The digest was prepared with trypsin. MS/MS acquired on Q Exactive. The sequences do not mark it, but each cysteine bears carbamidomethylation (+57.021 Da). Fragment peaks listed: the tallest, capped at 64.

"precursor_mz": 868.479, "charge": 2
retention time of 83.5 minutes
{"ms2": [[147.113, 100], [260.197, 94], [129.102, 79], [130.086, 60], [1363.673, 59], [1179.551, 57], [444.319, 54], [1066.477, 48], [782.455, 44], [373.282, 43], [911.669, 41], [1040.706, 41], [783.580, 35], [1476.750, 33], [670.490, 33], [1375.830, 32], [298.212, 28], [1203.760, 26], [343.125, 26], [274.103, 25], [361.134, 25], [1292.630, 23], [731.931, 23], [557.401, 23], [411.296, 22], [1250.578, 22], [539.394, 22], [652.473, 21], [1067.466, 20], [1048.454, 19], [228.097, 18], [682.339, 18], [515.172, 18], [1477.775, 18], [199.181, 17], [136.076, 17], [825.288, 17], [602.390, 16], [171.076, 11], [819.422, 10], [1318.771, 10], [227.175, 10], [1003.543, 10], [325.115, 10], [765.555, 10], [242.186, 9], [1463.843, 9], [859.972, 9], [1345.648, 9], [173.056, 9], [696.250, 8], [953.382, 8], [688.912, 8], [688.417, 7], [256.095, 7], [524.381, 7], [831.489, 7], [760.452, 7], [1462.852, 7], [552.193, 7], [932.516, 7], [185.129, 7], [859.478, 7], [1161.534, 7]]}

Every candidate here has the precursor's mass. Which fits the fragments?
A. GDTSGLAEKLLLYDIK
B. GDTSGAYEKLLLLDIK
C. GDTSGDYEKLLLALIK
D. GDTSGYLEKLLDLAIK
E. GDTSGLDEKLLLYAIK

Best fit: C
Ion types: b and y; matched: 11 for A, 11 for B, 28 for C, 13 for D and 11 for E.

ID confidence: almost certain, 99%
Interpreted peaks:
  147.113 y1
  260.197 y2
  129.102 y1-H2O
  130.086 y1-NH3
  1363.673 b13
  1179.551 b11
  444.319 y4
  1066.477 b10
  782.455 y14 2+
  373.282 y3
  911.669 y8
  1040.706 y9
  783.580 y7
  1476.750 b14
  670.490 y6
  1375.830 y12
  298.212 internal-LLA
  1203.760 y10
  343.125 b4-H2O
  274.103 b3
  361.134 b4
  1292.630 b12
  731.931 y13 2+
  557.401 y5
  411.296 internal-LLLA
  1048.454 b10-H2O
  682.339 b13 2+
  515.172 b6-H2O
  199.181 internal-LL-CO
  136.076 imm. Y
  825.288 b8
  602.390 y10 2+
  227.175 internal-LL
  242.186 y2-H2O
  1463.843 y13 13C
  859.972 parent-NH3 2+
  1345.648 b13-H2O
  173.056 b2
  696.250 b7
  953.382 b9
  688.417 y12 2+
  256.095 b3-H2O
  1462.852 y13
  185.129 internal-LA
  859.478 parent-H2O 2+
  1161.534 b11-H2O